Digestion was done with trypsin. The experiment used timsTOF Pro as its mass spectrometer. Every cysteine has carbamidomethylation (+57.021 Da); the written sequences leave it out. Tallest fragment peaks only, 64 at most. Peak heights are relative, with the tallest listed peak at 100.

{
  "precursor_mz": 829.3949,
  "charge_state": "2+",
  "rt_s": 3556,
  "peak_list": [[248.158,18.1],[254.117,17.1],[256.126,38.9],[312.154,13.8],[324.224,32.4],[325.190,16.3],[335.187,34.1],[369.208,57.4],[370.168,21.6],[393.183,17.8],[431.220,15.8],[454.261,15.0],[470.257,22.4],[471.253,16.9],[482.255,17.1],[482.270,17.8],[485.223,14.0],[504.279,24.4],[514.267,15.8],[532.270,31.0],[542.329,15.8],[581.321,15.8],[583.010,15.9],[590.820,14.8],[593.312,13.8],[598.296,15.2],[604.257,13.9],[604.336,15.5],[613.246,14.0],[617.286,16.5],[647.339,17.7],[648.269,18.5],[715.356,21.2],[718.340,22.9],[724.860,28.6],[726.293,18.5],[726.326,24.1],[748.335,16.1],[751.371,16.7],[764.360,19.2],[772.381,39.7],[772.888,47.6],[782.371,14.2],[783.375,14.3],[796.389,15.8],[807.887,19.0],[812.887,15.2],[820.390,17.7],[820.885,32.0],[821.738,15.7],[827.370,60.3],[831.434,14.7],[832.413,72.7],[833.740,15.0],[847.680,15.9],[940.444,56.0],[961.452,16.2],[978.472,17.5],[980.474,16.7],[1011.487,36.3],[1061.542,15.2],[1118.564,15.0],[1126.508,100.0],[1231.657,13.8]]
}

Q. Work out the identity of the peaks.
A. 248.158: y2+; 256.126: b3+; 335.187: y3+; 369.208: b4+; 482.255: y4+; 504.279: a5+; 514.267: b5-H2O+; 532.270: b5+; 718.340: b7+; 726.326: y6+; 820.390: prec-H2O++; 820.885: prec-NH3++; 827.370: y7+; 831.434: b8+; 940.444: y8+; 1011.487: y9+; 1126.508: y10+

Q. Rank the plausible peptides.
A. PSALYDALTEDFSTK (very high, 99%)

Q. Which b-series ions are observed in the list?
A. b3, b4, b5, b7 and b8.